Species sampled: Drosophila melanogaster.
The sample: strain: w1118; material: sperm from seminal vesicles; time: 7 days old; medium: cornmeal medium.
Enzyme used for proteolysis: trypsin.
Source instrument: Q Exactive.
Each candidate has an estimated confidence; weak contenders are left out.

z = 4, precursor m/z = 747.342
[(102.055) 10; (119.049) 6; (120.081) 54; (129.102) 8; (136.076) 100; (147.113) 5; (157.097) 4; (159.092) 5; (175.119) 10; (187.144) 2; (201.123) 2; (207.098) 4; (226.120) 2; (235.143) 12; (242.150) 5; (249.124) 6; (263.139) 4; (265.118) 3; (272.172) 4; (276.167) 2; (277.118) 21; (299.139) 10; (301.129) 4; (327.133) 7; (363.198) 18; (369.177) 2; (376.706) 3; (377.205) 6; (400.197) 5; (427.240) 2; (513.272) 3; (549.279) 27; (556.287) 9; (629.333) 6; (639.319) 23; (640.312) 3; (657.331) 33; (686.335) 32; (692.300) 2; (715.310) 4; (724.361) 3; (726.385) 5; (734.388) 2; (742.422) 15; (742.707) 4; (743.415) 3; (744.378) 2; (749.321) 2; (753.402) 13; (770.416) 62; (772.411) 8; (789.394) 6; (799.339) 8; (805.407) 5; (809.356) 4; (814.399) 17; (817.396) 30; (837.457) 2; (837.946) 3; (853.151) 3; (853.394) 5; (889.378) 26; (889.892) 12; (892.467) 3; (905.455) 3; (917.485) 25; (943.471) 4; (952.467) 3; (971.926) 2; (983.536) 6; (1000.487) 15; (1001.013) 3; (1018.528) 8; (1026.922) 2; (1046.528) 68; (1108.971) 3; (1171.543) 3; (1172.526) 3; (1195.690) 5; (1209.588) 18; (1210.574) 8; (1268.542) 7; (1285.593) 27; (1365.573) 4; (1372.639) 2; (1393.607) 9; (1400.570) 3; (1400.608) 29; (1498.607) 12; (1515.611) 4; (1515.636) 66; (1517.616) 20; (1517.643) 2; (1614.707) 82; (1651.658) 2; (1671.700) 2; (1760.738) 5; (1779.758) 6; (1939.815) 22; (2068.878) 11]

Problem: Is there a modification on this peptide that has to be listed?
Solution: No.

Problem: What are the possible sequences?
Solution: RGVNETIFEYYVDDNGNWQHWSTR (prob. 99%)

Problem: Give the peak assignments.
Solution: 102.055 E immonium; 120.081 F immonium; 129.102 internal-GV-28; 136.076 Y immonium; 157.097 internal-GV; 159.092 W immonium; 175.119 y1; 235.143 internal-YV-28; 249.124 internal-FE-28; 263.139 internal-YV; 276.167 y2; 277.118 internal-FE; 299.139 internal-YY-28; 301.129 internal-NW; 327.133 internal-YY; 363.198 y3; 376.706 b7-18^2+; 427.240 b4; 549.279 y4; 556.287 b5; 629.333 a6; 639.319 b6-18; 640.312 b6-17; 657.331 b6; 686.335 y5; 692.300 y11-17^2+; 742.422 a7; 749.321 y12-18^2+; 770.416 b7; 799.339 y13-17^2+; 814.399 y6; 889.378 y14^2+; 917.485 b8; 1000.487 y7; 1018.528 a9; 1026.922 y16-17^2+; 1046.528 b9; 1108.971 y17^2+; 1171.543 y9; 1209.588 b10; 1268.542 y10-17; 1285.593 y10; 1372.639 b11; 1400.608 y11; 1498.607 y12-17; 1515.636 y12; 1614.707 y13; 1760.738 y14-17

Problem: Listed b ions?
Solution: b4, b5, b6, b7, b8, b9, b10 and b11.